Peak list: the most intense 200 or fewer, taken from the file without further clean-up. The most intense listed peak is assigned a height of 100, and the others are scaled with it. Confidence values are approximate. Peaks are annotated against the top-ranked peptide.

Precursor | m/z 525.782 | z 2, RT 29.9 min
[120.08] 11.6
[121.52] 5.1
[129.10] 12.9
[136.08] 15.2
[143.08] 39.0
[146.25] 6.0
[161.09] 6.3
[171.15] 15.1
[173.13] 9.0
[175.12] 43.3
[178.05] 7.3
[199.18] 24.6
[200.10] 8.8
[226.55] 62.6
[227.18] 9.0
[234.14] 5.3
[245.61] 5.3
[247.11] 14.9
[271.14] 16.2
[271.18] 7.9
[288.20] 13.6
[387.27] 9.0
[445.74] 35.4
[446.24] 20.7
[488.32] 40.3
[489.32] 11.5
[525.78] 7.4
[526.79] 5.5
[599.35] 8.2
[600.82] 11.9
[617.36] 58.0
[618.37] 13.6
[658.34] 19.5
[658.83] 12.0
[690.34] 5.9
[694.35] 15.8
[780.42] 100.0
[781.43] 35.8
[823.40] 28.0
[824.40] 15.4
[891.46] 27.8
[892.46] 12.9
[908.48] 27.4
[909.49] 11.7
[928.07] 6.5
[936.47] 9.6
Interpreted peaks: 175.12 y1 +R; 288.20 y2 +I; 387.27 y3 +V; 488.32 y4 +T; 617.36 y5 +E; 780.42 y6 +Y; 908.48 y7 +Q; 143.08 b2 +AA; 271.14 b3 +Q; 271.18 y2-NH3; 599.35 y5-H2O; 891.46 y7-NH3; 445.74 y7-H2O++; 200.10 int. AQ; 136.08 imm Y; 446.24 y7-H2O++ iso1; 489.32 y4 iso1; 618.37 y5 iso1; 781.43 y6 iso1; 892.46 y7-NH3 iso1; 909.49 y7 iso1
Shortlist:
1. AAQYETVIR [firm]
PTMs: none
Elemental formula: C46H75N13O15
Calculated mass: 1049.5506 Da
Intensity explained: 63%
Bonds covered: 7 of 8
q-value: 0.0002
Neutral mass: 1049.549 Da

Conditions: The sample under study is from Fomitopsis pinicola. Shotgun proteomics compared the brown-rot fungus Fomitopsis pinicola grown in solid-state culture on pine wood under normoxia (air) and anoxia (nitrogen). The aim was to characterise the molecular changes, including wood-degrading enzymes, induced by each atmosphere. Digestion: trypsin. Analysis was carried out on Orbitrap Exploris 480.